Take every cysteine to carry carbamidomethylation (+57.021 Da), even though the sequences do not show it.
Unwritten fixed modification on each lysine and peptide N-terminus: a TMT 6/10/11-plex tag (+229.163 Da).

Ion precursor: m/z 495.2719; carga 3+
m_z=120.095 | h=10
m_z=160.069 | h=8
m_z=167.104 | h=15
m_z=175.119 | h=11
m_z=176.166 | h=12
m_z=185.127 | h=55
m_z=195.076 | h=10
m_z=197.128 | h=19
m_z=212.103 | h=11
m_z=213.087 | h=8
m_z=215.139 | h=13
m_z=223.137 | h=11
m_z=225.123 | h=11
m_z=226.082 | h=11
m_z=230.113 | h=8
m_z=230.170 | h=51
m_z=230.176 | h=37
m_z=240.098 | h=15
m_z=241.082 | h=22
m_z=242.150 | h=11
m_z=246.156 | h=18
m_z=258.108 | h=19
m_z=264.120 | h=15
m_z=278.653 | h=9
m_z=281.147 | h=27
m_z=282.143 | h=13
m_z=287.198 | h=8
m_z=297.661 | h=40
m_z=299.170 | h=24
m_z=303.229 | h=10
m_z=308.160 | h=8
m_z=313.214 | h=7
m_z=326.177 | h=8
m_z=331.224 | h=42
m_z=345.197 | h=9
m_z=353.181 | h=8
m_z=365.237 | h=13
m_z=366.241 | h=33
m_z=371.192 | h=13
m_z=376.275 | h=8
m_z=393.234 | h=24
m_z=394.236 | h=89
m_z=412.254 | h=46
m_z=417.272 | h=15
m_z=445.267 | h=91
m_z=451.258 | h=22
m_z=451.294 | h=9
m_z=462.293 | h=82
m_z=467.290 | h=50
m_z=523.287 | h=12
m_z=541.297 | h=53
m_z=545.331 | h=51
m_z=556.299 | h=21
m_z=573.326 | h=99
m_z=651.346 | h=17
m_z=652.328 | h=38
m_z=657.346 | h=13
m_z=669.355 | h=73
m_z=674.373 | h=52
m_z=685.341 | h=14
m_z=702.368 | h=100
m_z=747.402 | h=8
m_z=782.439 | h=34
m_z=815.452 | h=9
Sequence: TNQVMSSMK - leaning, 75% / other - doubtful, 25%
Precursor neutral mass: 1482.794 Da
Fragment matches: tag ion 230.170; b1 331.224; y1 376.275; a2 417.272; b2 445.267; a3 545.331; b3-NH3 556.299; b3 573.326

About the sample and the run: In terms of species, the sample is from Homo sapiens. Recorded for this sample: run type: fraction series; material: cells; fraction: 2. Proteins were proteolysed with trypsin. Acquired on Q Exactive HF with HCD.